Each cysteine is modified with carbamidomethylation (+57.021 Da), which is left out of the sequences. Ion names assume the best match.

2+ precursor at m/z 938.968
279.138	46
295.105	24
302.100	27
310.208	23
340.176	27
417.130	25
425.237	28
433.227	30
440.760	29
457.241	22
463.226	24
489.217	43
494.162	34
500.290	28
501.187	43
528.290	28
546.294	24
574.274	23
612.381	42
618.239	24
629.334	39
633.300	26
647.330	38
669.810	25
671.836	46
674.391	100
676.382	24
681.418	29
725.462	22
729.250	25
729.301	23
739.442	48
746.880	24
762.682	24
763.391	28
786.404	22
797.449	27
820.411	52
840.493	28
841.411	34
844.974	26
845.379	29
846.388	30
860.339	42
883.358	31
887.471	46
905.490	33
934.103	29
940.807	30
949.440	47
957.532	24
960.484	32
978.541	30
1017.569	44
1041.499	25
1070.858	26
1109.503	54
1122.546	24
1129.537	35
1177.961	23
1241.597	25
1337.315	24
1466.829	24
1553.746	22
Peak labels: 279.138 -> y2 | 546.294 -> y5 | 674.391 -> y6 | 729.301 -> b7 | 860.339 -> b8 | 887.471 -> y8-17 | 1017.569 -> y9
Peptide: DIQEGADMLMVKPGLPY
Probability: 0.50
Other possibilities: none in contention

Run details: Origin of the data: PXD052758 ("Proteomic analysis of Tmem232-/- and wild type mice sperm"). Material from Mus musculus was analysed. Sample conditions: material: sperm from caudal epididymis; time: 8 weeks old; multiplexed genotypes: Tmem232 knockout and wild type. Digestion enzyme: trypsin. The experiment used timsTOF Pro as its mass spectrometer. The software merged each recognised isotope cluster into one peak at charge 1.